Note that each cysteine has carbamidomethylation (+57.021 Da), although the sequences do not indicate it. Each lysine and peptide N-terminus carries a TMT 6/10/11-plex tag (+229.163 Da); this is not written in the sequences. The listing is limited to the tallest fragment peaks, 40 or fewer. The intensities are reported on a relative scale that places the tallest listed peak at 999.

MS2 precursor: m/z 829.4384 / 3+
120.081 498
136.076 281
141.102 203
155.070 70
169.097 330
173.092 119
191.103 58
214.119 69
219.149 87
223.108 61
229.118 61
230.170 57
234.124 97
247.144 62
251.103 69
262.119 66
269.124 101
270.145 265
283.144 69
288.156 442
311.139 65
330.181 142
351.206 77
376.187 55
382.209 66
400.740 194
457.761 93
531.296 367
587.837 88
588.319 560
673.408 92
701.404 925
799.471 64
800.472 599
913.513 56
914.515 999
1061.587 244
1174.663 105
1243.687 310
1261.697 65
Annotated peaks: 120.081 immonium F, 136.076 immonium Y, 141.102 int(PA-CO), 169.097 int(PA), 173.092 y2-H2O, 191.103 y2, 214.119 int(VN), 219.149 int(FV-CO), 223.108 int(SY-CO), 229.118 int(VE), 230.170 cleaved tag, 234.124 int(NF-CO), 247.144 int(FV), 251.103 int(SY), 262.119 int(NF), 270.145 y3-H2O, 283.144 int(YF-CO), 288.156 y3, 311.139 int(YF), 376.187 int(FVE), 588.319 b4, 673.408 a5, 701.404 b5, 800.472 b6, 914.515 b7, 1061.587 b8, 1174.663 b9, 1243.687 b10-H2O, 1261.697 b10
Top candidate: AGTELVNFLSYFVELGTQPAT
Confidence in the match: 0.90
Elemental formula: C112[13C]4H177N24[15N]O35; Calculated mass: 2485.2943 Da; Precursor error: -0.4 ppm; Bond coverage: 9 of 20; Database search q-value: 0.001; Protein match: Apolipoprotein A-II (APOA2, P02652); Protein positions: 79-99; Measured neutral mass: 2485.293 Da; Termini: one end was not made by the enzyme; Order not fixed by the main ion series: A1-E4, Y11-Q18, A20-T21

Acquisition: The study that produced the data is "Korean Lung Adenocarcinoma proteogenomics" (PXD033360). Sample: Homo sapiens. The sample: material: lung tissue; clinical group: never-smoker lung adenocarcinoma without EGFR or ALK alteration; extract: tryptic peptides, high-pH reversed-phase fraction, global proteome; fraction: 24. Protease: trypsin. The instrument in this experiment was Q Exactive; ions were fragmented by HCD.